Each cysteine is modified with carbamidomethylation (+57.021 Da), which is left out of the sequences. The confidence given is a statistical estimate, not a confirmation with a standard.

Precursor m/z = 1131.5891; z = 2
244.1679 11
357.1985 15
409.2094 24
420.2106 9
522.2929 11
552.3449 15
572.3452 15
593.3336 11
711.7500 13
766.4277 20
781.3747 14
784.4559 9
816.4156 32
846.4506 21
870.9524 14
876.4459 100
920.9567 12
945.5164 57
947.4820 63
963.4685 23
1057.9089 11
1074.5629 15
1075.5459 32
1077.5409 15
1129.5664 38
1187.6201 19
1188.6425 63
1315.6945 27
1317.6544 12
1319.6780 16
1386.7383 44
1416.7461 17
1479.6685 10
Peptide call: LLEPVYMVEIQAPEGALGGIY - 99%
PTMs: none
Elemental formula: C105H164N22O31S
Calculated mass: 2261.1654 Da
Backbone bonds with an ion: 10 of 20
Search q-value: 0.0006
Neutral mass: 2261.164 Da
Termini: one end was not made by the enzyme
Residues the ladder does not order: L1-V5, Y6-M7, P13-G15, G18-Y21
What each peak is: 409.2094 y4, 522.2929 y5, 552.3449 b5, 593.3336 y6, 846.4506 b7, 876.4459 y9, 945.5164 b8, 947.4820 y10, 1074.5629 b9, 1075.5459 y11, 1187.6201 b10, 1188.6425 y12, 1315.6945 b11, 1317.6544 y13, 1386.7383 b12, 1416.7461 y14

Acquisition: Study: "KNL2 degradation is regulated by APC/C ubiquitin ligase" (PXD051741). Origin (species): Arabidopsis thaliana. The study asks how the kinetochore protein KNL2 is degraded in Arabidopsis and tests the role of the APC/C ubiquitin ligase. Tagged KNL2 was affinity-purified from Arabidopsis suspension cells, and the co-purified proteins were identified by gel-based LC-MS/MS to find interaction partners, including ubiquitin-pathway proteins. Recorded for this sample: extract: IgG bead affinity purification, in-gel tryptic digest. The digest was prepared with trypsin. The instrument was maXis.